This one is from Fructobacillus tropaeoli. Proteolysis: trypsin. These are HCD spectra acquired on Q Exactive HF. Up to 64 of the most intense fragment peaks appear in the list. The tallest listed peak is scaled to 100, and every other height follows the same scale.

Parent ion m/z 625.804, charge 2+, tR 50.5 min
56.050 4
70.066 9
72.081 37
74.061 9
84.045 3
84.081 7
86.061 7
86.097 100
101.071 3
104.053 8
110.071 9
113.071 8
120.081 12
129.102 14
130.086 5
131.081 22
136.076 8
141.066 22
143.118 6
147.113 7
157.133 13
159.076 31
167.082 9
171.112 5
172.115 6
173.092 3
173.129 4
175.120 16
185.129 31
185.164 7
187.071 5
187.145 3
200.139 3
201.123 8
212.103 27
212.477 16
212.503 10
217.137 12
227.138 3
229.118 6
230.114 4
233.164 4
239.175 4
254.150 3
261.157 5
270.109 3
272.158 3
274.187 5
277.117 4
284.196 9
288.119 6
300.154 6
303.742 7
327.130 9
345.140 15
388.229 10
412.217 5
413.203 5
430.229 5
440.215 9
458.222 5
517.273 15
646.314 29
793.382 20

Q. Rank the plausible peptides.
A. GTADLFEENVR (prob. 99%)

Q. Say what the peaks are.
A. 72.081 is imm V, 74.061 is imm T, 84.045 is imm E-H2O, 86.097 is imm L/I, 120.081 is imm F, 131.081 is a2, 141.066 is b2-H2O, 159.076 is b2, 173.092 is int TA, 175.120 is y1, 187.071 is int AD, 201.123 is int DL-CO, 212.103 is b3-H2O, 229.118 is int DL, 230.114 is b3, 233.164 is int LF-CO, 261.157 is int LF, 270.109 is int TAD-H2O, 274.187 is y2, 277.117 is int FE, 288.119 is int TAD, 300.154 is int ADL, 327.130 is b4-H2O, 345.140 is b4, 388.229 is y3, 430.229 is a5, 440.215 is b5-H2O, 458.222 is b5, 517.273 is y4, 646.314 is y5, 793.382 is y6

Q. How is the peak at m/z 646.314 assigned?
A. Ion y5 is the peak at m/z 646.314: the last 5 residues (EENVR), charge 1+.

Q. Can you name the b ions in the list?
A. b2, b3, b4 and b5.

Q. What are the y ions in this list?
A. y1, y2, y3, y4, y5 and y6.